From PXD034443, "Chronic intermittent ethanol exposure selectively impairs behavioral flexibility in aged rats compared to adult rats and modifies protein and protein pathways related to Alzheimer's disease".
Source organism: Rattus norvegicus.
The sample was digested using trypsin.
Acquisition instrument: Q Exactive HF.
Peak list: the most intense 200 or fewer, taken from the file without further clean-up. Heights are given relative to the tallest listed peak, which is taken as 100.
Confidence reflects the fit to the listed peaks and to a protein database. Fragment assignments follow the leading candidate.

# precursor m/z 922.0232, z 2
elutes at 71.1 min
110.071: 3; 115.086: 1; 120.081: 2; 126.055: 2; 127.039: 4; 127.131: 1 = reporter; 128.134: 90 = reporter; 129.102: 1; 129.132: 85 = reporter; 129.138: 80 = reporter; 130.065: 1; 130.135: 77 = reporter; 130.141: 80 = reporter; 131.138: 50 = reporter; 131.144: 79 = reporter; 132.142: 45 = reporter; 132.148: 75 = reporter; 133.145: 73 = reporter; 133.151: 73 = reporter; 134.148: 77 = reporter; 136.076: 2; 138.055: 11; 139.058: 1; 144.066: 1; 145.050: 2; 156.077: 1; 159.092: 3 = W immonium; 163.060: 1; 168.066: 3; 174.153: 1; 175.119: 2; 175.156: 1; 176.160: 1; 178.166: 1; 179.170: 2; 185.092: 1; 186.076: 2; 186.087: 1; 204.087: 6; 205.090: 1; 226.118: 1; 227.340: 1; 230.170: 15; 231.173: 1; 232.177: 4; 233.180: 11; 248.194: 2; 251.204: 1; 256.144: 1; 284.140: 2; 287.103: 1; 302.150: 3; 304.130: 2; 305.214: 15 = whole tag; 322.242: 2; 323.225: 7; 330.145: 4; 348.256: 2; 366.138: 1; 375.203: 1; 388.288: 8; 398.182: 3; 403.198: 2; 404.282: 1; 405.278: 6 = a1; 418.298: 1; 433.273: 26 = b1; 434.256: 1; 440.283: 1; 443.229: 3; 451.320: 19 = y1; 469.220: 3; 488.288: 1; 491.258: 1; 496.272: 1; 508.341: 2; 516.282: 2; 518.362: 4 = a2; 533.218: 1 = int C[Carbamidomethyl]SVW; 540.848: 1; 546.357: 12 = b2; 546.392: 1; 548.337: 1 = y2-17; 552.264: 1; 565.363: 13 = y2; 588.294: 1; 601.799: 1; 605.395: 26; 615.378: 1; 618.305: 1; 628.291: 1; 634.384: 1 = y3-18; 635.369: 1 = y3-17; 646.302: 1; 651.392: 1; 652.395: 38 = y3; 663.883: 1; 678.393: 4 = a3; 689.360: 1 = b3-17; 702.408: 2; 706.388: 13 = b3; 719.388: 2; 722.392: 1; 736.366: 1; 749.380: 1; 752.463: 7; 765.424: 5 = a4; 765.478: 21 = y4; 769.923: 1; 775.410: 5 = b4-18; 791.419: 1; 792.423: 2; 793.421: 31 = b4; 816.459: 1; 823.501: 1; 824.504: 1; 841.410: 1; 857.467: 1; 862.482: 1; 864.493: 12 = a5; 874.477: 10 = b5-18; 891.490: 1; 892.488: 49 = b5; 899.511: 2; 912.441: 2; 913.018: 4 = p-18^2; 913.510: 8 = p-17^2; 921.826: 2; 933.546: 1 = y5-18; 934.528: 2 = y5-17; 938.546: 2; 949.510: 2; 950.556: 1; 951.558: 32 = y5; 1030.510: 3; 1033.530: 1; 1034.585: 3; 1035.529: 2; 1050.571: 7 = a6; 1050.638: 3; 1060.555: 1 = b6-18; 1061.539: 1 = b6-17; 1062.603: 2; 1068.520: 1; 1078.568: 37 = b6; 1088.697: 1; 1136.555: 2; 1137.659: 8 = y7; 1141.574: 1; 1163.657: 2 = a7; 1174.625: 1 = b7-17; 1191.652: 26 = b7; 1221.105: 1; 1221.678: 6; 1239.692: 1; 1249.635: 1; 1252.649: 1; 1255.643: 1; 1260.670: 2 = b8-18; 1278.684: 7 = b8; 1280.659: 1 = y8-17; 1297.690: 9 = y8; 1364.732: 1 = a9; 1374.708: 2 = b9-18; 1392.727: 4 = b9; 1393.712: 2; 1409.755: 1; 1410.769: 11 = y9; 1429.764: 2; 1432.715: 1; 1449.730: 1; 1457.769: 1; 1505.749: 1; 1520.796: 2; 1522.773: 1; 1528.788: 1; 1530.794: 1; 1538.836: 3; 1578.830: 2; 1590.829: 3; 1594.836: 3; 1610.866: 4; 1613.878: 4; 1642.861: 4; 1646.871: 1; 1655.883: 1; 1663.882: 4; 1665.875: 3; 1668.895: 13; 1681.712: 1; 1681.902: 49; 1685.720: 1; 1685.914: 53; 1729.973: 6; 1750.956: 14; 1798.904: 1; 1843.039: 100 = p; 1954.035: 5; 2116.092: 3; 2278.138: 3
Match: [TMTpro]-QLC[Carbamidomethyl]SVWISNK[TMTpro]
Match confidence: 99%
PTMs: a TMTpro tag on the N-terminus, carbamidomethylation on C3 and a TMTpro tag on K10; Molecular formula: C70[13C]14H137N17[15N]4O22S; Error: -0.0 ppm; Explained intensity: 77%; Cleavages seen: 9 of 9; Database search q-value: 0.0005; Stretches of unproven order: none